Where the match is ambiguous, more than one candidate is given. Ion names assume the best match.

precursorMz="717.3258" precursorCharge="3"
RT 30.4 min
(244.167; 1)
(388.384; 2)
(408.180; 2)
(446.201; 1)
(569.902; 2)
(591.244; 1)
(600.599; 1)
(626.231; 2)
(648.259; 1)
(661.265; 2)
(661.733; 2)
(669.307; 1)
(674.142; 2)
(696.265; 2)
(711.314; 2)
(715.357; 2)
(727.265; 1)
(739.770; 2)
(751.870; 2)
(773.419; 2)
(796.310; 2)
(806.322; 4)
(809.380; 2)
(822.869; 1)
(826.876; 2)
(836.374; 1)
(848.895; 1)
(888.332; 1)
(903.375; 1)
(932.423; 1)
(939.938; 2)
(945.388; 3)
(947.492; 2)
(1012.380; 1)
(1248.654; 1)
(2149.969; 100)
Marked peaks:
244.17 y2
648.26 b7
669.31 y20 3+
711.31 precursor-H2O 3+
751.87 y15 2+
809.38 y16 2+
848.90 y17-H2O 2+
2149.97 precursor
Likeliest peptide: GSAGYPDGPQAPDGTSLPVTPK + a calcium ion in place of two protons (+37.947 Da) (site open) (possible)
Neutral mass: 2148.956 Da

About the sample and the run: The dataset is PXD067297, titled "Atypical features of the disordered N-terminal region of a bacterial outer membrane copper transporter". Sample origin: Caulobacter vibrioides NA1000. The protease here was trypsin. Spectra were acquired on timsTOF Pro.